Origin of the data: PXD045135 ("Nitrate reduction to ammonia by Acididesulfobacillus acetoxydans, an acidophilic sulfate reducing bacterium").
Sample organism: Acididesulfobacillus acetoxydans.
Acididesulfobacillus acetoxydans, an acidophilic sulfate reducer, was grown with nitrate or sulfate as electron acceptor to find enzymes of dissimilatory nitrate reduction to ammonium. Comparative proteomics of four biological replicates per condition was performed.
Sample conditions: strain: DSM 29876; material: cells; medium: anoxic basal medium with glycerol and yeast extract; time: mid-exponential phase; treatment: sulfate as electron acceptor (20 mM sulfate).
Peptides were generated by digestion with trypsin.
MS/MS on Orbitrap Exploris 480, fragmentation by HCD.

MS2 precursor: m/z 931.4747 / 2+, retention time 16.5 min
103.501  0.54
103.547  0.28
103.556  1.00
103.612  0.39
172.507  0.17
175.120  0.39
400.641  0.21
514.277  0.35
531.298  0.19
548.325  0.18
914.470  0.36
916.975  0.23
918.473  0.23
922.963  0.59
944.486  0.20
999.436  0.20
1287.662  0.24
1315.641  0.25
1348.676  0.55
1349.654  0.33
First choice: SGGGVRPGFEGGQQPLYR (prob. 60%)
Annotation: 175.120 (y1); 514.277 (b6); 531.298 (y4-NH3); 548.325 (y4); 922.963 (p-NH3++); 1348.676 (y12)